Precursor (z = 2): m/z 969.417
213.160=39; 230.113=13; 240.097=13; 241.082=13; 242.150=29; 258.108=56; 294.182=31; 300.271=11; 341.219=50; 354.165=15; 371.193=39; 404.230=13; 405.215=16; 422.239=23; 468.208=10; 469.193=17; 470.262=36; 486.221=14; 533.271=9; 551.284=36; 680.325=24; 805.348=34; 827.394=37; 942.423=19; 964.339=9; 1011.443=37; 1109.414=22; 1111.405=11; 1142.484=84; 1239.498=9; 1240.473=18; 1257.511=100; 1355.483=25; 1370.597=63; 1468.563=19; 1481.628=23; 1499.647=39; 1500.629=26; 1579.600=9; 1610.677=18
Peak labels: 1257.51 y10-H3PO4, 1142.48 y9-H3PO4, 1370.60 y11-H3PO4, 258.11 internal-QE, 341.22 b3, 1499.65 y12-H3PO4, 371.19 internal-LQE, 213.16 b2, 1011.44 y8-H3PO4, 827.39 y6, 470.26 b4, 551.28 y4, 294.18 y2, 242.15 internal-LQ, 1355.48 y10, 680.33 y5, 422.24 y3, 1109.41 y8, 942.42 y7, 1468.56 y11, 405.22 y3-NH3, 486.22 internal-QELD, 230.11 internal-QE-CO, 240.10 internal-QE-H2O, 404.23 y3-H2O, 533.27 y4-H2O, 1579.60 y12-H2O
Match: VLQELDMS[Phospho]DFEEQFK
Conf.: very strong, 99%
Mods: phosphorylation on S8
Calculated mass: 1936.8166 Da
Intensity explained: 81%
Backbone bonds with an ion: 11 of 14
Taxon: Homo sapiens
Neutral mass: 1936.819 Da
Stretches of unproven order: V1-L2, D6-M7, F14-K15

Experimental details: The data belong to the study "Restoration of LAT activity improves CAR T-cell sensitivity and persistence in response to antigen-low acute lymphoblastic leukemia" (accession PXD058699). Organism: Homo sapiens. Recorded for this sample: strain: Jurkat (CD22BBz CAR clone) co-incubated with NALM6; material: cells; time: 15 min co-incubation; extract: phosphopeptides (TiO2 and Fe-NTA enrichment); fraction: high pH fraction 5. The enzyme used for digestion was trypsin. Setup: Q Exactive HF-X, HCD.